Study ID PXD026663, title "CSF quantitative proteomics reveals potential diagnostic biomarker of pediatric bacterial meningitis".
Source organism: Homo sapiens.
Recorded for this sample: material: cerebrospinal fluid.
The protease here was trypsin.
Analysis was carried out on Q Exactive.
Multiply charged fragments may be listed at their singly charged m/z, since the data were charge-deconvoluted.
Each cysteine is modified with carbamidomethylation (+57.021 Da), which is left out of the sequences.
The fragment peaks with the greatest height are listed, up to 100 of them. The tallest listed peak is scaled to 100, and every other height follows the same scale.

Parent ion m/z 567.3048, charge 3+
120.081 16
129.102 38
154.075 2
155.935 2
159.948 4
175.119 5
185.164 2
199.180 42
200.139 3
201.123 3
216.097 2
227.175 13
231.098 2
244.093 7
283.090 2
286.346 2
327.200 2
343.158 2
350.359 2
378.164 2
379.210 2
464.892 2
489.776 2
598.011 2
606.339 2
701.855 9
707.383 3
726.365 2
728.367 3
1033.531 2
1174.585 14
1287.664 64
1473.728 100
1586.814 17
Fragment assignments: none
Possible identities: unassigned